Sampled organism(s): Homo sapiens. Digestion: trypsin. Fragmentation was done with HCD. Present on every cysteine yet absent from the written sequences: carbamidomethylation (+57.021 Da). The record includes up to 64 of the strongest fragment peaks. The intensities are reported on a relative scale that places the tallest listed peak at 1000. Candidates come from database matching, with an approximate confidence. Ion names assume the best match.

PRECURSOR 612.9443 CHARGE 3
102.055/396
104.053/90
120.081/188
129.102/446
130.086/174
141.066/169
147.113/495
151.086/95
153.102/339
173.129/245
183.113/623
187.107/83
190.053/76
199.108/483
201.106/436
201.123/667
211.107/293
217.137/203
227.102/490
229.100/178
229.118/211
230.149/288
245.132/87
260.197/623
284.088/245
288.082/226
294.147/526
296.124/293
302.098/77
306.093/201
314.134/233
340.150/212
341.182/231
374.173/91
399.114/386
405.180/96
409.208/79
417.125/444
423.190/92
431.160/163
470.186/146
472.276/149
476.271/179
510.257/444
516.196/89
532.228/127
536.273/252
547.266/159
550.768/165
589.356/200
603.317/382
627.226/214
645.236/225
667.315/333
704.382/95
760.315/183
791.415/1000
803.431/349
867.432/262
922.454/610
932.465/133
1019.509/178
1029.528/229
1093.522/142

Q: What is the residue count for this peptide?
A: 16 amino acid residues.

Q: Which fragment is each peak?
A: 147.11 = y1, 294.15 = y2, 423.19 = y3, 536.27 = y4, 667.32 = y5, 867.43 = y7, 1093.52 = y9, 547.27 = y9++, 229.12 = b2, 645.24 = b6, 129.10 = y1-H2O, 130.09 = y1-NH3, 230.15 = y2-CH4SO, 405.18 = y3-H2O, 472.28 = y4-CH4SO, 603.32 = y5-CH4SO, 803.43 = y7-CH4SO, 1029.53 = y9-CH4SO, 211.11 = b2-H2O, 340.15 = b3-H2O, 627.23 = b6-H2O, 102.06 = a1, 201.12 = a2, 284.09 = int(EGD-H2O), 288.08 = int(GDD), 296.12 = int(PES-H2O), 302.10 = int(EGD), 314.13 = int(PES), 374.17 = int(MLE), 417.13 = int(EGDD), 104.05 = imm(M)

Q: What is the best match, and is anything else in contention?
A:
* EVEGDDVPESIMLEM(+15.99)K: 0.99

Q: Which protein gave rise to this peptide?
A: Heterogeneous nuclear ribonucleoprotein U-like protein 2 (HNRNPUL2, Q1KMD3), residues 578 to 593.

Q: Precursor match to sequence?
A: The theoretical value, m/z 612.9462, yields a relative error of -3.2 ppm.